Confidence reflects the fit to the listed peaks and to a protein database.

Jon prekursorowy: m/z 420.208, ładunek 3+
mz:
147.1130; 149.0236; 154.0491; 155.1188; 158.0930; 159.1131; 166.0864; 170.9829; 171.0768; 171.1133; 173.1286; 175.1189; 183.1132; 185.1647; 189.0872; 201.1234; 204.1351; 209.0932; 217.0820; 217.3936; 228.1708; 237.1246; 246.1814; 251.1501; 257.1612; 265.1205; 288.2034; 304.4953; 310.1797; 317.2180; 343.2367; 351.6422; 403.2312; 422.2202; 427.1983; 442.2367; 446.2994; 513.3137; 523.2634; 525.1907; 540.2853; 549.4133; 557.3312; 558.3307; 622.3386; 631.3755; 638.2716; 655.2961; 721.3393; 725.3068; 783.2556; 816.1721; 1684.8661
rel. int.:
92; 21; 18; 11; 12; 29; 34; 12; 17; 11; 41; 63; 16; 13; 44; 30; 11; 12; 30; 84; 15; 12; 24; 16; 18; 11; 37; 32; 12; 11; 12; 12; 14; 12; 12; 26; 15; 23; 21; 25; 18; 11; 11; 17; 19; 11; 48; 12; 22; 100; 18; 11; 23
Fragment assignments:
ion	m/z
y1	147.11
y8^2	442.24
y2	246.18
b2-CH4SO	183.11
y4	446.30
y2-H2O	228.17
y6	631.38
y5-NH3	557.33
Plausible peptides:
1. VM[+15.9949]EHDGQSLVK: highly likely
Modifications: oxidation on M2
Molecular formula: C52H87N15O19S
Monoisotopic mass: 1257.6023 Da
Cleavages seen: 5 of 10
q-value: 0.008
Protein: Protein ITPRID2 (ITPRID2, P28290)
Location: 787-797
Organism: Homo sapiens
Measured neutral mass: 1257.602 Da

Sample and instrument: The sample is from Homo sapiens. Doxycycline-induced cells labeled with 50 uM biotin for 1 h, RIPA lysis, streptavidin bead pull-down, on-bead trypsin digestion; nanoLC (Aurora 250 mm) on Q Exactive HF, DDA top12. Conditions of this sample: material: cells; extract: streptavidin pull-down of biotinylated proteins. The protease used was trypsin. MS used: Q Exactive HF. Fragment m/z values are singly charged equivalents where a charge could be assigned, and as recorded otherwise.